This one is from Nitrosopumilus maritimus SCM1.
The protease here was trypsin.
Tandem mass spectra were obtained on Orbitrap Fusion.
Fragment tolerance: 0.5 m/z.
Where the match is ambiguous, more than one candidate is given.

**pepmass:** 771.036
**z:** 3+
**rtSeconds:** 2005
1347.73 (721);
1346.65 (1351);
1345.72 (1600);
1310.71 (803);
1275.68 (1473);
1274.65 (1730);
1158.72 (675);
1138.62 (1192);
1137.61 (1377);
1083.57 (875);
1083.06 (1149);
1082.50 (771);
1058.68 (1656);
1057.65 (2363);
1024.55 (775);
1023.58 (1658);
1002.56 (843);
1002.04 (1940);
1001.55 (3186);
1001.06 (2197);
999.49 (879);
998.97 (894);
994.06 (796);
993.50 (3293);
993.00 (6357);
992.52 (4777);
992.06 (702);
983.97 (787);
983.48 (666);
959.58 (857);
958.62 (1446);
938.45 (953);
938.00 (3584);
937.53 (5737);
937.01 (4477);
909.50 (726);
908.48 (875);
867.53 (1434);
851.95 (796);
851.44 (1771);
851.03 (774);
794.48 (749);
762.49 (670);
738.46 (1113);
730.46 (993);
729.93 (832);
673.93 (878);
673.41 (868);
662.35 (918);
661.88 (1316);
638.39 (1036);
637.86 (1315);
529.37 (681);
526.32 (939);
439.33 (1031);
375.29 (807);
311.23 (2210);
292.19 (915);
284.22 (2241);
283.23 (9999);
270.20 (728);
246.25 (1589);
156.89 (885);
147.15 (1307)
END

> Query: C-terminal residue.
The residue is lysine (K).

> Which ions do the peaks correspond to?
{"y1 +K": 147.15, "y2 +V": 246.25, "y3 +E": 375.29, "y6 +TFD": 738.46, "y7 +E": 867.53, "y9 +GV": 1023.58, "y10 +N": 1137.61, "y11 +H": 1274.65, "y11²⁺": 637.86, "y13²⁺ +IA": 729.93, "y14²⁺ +E": 794.48, "y15²⁺ +L": 851.03, "y16²⁺ +D": 908.48, "y17²⁺ +G": 937.01, "y18²⁺ +Q": 1001.06, "y19²⁺ +Y": 1082.50, "b2 +FY": 311.23, "b3 +Q": 439.33, "y18-H2O²⁺": 992.06, "a2": 283.23, "y12²⁺ or b12²⁺": 673.41, "y12 or b12": 1345.72, "y10 isotope": 1138.62, "y11 isotope": 1275.68}

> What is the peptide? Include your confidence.
FYQGDLEIAHNGVETFDEVK - 0.99

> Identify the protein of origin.
Phosphoglycerate mutase (Nmar_0181, A9A1V6), residues 108 to 127.

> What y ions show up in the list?
y1, y2, y3, y6, y7, y9, y10, y11, y13, y14, y15, y16, y17, y18 and y19.

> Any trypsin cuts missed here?
None present.

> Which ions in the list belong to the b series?
b2 and b3.